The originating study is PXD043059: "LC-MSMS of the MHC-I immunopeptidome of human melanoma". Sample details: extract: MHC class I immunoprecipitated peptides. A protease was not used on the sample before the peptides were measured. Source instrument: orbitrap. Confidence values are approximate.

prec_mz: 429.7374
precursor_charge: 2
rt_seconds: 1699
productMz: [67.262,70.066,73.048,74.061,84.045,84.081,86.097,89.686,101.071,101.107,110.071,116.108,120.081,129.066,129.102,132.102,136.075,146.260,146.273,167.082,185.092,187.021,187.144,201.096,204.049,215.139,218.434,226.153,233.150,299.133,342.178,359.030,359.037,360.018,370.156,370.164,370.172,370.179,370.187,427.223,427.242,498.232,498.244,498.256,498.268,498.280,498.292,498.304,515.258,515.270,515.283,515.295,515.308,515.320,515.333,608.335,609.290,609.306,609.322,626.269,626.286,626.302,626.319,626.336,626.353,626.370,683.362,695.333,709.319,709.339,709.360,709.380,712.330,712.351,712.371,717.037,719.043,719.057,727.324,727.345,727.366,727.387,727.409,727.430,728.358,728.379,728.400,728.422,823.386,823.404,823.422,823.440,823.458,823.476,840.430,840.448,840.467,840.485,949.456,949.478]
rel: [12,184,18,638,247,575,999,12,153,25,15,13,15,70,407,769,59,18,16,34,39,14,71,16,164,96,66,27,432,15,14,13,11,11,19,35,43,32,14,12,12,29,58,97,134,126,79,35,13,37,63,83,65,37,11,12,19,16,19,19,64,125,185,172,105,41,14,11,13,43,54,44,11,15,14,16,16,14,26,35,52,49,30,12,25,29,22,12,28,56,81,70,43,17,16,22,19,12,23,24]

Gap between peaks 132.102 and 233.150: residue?
Delta = 101.048; match: threonine (T) (residue mass 101.048).

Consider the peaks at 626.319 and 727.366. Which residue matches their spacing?
The gap equals 101.047 and corresponds to threonine (T), which has a residue mass of 101.048.

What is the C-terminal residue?
Leucine or isoleucine (L/I)

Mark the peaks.
132.102,y1 +L
233.150,y2 +T
226.153,b2 +KP
427.223,b5 +GSG
498.268,b6 +A
626.319,b7 +Q
727.366,b8 +T
215.139,y2-18
712.371,y8-18
609.306,b7-17
709.360,b8-18
101.107,a1
299.133,internal-PGSG
370.172,internal-PGSGA
70.066,imm. P
74.061,imm. T
84.045,imm. Q-17
84.081,imm. K-17
86.097,imm. L/I
101.071,imm. Q

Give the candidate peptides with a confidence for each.
KPGSGAQTL
Probability: 85%
Lower-ranked matches: KPSGQQTL (prob. 10%)
Another sequence also explains some of the peaks.

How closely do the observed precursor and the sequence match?
Computed m/z 429.7376, giving -0.5 ppm error.

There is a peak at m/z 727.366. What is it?
m/z 727.366 is labelled b8, which refers to the first 8 residues (KPGSGAQT), charge 1+.

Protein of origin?
Neutral amino acid transporter A (SLC1A4, P43007), residues 140 to 148.